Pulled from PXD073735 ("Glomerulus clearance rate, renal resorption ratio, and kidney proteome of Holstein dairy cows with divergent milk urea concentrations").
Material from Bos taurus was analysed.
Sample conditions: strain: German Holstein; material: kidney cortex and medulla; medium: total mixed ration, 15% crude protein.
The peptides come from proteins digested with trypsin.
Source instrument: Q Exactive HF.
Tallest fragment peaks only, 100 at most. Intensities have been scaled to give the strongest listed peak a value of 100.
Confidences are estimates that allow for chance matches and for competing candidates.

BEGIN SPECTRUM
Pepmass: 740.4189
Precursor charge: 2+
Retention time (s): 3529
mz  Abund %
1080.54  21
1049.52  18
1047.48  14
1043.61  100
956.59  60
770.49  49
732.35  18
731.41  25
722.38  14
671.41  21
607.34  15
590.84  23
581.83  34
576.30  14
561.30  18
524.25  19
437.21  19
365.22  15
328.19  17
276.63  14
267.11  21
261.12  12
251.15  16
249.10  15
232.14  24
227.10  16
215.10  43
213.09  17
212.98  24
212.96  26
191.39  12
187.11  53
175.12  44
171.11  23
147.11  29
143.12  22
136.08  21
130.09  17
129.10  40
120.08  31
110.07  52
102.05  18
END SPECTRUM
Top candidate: AVEHSSVVINLVGR
Posterior probability: 99%
Other contenders: n/a
Elemental formula: C64H110N20O20 | Calculated mass: 1478.8205 Da | Share of listed intensity explained: 56% | Protein match: NADH dehydrogenase [ubiquinone] 1 alpha subcomplex subunit 9, mitochondrial (NDUFA9, P34943) | Observed mass: 1478.823 Da
Fragment annotation:
* 175.12 = y1
* 232.14 = y2
* 671.41 = y6
* 770.49 = y7
* 956.59 = y9
* 1043.61 = y10
* 590.84 = y11++
* 171.11 = b2
* 437.21 = b4
* 524.25 = b5
* 581.83 = y11-H2O++
* 143.12 = a2
* 731.41 = prec-H2O++
* 187.11 = internal SV
* 249.10 = internal EH-H2O
* 267.11 = internal EH
* 102.05 = imm E
* 110.07 = imm H